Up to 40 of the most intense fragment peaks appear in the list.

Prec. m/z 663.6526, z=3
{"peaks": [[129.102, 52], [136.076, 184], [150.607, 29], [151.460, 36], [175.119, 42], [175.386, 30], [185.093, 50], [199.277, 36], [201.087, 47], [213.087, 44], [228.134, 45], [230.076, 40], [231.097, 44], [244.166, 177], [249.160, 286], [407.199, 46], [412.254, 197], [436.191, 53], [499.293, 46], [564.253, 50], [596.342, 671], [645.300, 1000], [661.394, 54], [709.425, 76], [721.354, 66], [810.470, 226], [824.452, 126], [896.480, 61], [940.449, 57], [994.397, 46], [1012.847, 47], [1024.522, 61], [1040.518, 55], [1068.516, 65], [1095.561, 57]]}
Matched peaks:
596.342	y6
249.160	a2
810.470	y8
412.254	y4
136.076	imm Y
244.166	y2
709.425	y7
129.102	y1-H2O
185.093	int. PS
499.293	y5
994.397	b8
231.097	int. TE
213.087	int. TE-H2O
230.076	int. DN
Ranking:
- YIDEQTEDNATLPSPAPK: 90%
Modified residues: none | Backbone bonds with an ion: 7 of 17 | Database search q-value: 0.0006 | Neutral mass: 1987.936 Da | Residues whose order the peaks leave open: Y1-D8, N9-A10, P15-A16, P17-K18

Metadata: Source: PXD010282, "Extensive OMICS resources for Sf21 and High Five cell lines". The study's record names Spodoptera frugiperda and Trichoplusia ni. Conditions of this sample: strain: High Five; material: cells; extract: tryptic peptides, high pH reversed-phase prefractionated; method: MaxQuant Andromeda peak list, HCD FTMS. The proteins underwent trypsin digestion. These are deconvoluted peaks, so an ion of higher charge, the precursor included, can appear at its 1+ m/z.